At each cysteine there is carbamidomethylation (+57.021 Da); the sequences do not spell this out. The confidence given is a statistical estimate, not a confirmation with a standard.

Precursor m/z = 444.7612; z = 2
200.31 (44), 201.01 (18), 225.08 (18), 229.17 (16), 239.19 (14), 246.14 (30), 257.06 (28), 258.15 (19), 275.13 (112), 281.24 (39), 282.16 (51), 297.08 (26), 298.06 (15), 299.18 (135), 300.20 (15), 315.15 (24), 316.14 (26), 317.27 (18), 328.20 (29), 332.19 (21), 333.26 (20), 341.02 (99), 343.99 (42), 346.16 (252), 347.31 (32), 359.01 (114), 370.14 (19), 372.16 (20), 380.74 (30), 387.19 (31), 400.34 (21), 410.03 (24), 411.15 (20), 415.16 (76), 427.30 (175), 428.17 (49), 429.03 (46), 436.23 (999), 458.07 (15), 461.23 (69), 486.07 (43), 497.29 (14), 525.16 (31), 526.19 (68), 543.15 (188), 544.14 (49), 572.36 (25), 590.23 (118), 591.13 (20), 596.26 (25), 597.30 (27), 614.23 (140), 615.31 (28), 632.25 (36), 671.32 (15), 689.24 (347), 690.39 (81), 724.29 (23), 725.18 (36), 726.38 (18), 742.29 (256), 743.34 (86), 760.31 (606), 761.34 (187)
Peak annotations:
275.13 y2 +KK
346.16 y3 +A
461.23 y4 +D
590.23 y5 +E
689.24 y6 +V
760.31 y7 +A
299.18 b3 +KAV
428.17 b4 +E
543.15 b5 +D
614.23 b6 +A
742.29 b7 +K
328.20 y3-H2O
282.16 b3-NH3
525.16 b5-H2O
526.19 b5-NH3
596.26 b6-H2O
597.30 b6-NH3
724.29 b7-H2O
544.14 b5 isotope
591.13 y5 isotope
615.31 b6 isotope
690.39 y6 isotope
761.34 y7 isotope
Ranking:
#1 KAVEDAKK, 0.99
Modified residues: none | Molecular formula: C38H69N11O13 | Monoisotopic mass: 887.5076 Da | Error: +0.2 ppm | Intensity explained: 54% | Bonds covered: 7 of 7 | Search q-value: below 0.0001 | Protein match: Small ribosomal subunit protein uS5 (rpsE, P21467) | Location: 62-69 | Neutral mass: 887.508 Da | Order not fixed by the main ion series: none

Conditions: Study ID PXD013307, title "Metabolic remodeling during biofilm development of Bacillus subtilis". The biological source of the sample is Bacillus subtilis subsp. subtilis NCIB 3610 = ATCC 6051 = DSM 10. Experimental condition: strain: NCIB 3610; material: pellicle biofilm cells; time: 28 h. Cleaved with trypsin. Ion dissociation was performed by HCD. Low-resolution MS/MS; allow 0.5 m/z on fragment masses.